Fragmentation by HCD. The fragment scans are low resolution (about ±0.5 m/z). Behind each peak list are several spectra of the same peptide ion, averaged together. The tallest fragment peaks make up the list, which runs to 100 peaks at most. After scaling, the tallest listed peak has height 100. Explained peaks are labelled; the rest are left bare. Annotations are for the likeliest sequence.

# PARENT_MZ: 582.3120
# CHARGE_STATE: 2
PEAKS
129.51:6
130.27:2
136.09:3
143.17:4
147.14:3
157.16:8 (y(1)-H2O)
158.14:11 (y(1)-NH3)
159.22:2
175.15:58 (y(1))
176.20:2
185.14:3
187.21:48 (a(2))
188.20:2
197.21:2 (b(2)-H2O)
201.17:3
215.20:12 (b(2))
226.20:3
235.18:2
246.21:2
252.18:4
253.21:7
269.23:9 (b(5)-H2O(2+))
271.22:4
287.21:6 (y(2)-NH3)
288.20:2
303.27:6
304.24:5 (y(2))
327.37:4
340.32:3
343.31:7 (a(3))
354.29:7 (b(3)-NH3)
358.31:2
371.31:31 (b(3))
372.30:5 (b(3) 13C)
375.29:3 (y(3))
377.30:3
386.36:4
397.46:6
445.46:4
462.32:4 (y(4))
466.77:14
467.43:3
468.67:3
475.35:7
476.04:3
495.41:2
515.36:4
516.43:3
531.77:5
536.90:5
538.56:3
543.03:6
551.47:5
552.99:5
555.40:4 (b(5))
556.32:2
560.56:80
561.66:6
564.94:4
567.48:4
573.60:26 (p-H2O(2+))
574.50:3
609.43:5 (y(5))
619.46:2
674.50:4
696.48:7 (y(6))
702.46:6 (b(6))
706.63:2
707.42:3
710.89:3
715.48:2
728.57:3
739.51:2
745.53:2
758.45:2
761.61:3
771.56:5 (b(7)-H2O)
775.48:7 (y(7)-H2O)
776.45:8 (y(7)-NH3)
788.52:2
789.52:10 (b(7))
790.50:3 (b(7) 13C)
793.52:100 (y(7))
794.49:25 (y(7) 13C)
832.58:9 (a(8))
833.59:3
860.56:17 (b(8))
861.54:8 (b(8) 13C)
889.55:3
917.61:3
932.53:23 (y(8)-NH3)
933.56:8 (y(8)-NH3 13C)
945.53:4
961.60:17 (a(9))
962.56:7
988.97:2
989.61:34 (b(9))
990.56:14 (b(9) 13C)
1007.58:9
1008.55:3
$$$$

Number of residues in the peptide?
10 residues.

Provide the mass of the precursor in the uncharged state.
From (m/z − 1.00728) × 2 we get 1162.609 Da.

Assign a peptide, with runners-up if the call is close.
TIRPSFSAER
Reliability: 99%

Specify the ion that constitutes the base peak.
m/z 793.52 represents y(7), namely the last 7 residues (PSFSAER), charge 1+.